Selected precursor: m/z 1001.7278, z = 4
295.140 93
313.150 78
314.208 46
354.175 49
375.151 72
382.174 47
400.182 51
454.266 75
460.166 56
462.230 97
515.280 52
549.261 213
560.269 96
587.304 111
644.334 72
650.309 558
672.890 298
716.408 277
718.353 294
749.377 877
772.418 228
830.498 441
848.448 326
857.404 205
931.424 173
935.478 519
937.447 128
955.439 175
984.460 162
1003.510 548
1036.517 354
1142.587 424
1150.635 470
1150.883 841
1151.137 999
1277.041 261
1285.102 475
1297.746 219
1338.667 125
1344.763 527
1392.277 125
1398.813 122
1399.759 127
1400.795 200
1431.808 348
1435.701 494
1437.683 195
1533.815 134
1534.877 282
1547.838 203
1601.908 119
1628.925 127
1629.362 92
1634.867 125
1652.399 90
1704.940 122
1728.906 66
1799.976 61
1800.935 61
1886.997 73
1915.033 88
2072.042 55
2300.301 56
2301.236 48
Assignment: ALMGSFDDKVEDHGVVM[Oxidation]SHPVGIMPGSASTSVVTSSEAR, probability 45%; else ALM[Oxidation]GSFDDKVEDHGVVMSHPVGIMPGSASTSVVTSSEAR, probability 20%; else ALMGSFDDKVEDHGVVMSHPVGIM[Oxidation]PGSASTSVVTSSEAR, probability 20%
These differ only in where the modification sits.
Species: Mus musculus; Neutral mass: 4002.882 Da
Annotation, assuming the first:
y4	462.230
y5	549.261
y6	650.309
y7	749.377
y8	848.448
y9	935.478
y10	1036.517
y15	1435.701
y15^2	718.353
b24^2	1285.102
int PGSA	313.150
int SSEA	375.151
int PGSAS	400.182

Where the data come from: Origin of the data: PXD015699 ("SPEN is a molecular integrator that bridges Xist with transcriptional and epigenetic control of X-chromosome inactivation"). Organism: Mus musculus. Recorded for this sample: material: nuclear extract; extract: GFP-trap immunoprecipitate. The peptides result from digestion with trypsin. These are HCD spectra acquired on Q Exactive HF-X.